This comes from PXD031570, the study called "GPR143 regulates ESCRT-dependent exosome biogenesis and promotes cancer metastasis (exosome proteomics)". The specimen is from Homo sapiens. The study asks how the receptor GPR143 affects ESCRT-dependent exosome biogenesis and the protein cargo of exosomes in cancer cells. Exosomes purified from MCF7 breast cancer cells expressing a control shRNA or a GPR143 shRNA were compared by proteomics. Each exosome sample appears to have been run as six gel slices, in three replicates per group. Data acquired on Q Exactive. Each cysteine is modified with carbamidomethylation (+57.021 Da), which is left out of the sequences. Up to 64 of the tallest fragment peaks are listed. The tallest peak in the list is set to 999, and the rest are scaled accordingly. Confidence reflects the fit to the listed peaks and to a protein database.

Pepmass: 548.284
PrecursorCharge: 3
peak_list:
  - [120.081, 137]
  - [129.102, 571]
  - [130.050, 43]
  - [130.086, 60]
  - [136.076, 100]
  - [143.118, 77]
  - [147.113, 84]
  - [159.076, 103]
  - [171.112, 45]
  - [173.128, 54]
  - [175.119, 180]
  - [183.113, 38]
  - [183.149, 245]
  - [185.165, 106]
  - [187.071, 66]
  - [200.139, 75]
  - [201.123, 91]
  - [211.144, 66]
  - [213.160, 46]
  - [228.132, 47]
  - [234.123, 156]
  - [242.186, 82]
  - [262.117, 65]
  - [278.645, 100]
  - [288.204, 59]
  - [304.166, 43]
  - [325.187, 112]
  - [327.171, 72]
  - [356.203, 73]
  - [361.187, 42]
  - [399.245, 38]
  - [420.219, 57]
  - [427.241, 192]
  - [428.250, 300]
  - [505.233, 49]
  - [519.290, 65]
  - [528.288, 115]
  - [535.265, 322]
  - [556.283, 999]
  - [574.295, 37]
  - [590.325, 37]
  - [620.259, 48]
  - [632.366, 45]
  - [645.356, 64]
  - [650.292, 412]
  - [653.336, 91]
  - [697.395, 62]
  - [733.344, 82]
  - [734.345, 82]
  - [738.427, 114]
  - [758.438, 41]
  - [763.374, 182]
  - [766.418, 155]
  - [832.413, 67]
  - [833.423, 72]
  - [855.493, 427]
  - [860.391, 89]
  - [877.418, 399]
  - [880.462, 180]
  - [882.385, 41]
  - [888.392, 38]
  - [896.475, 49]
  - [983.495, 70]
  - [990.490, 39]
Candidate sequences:
* RAQAEPINLDSCLR (99%)
Modifications: only the fixed ones | Molecular formula: C67H115N23O23S | Calculated monoisotopic mass: 1641.8257 Da | Observed mass: 1641.830 Da | Order taken from the database: R1-Q3, S11-C12
Fragment ions:
m/z 175.119: y1
m/z 288.204: y2
m/z 535.265: y4
m/z 650.292: y5
m/z 763.374: y6
m/z 877.418: y7
m/z 356.203: b3
m/z 427.241: b4
m/z 556.283: b5
m/z 278.645: b5^2+
m/z 653.336: b6
m/z 327.171: b6^2+
m/z 766.418: b7
m/z 880.462: b8
m/z 860.391: y7-17
m/z 399.245: a4
m/z 528.288: a5
m/z 738.427: a7
m/z 183.149: int(PI-28)
m/z 200.139: int(IN-28)
m/z 211.144: int(PI)
m/z 228.132: int(IN)
m/z 325.187: int(PIN)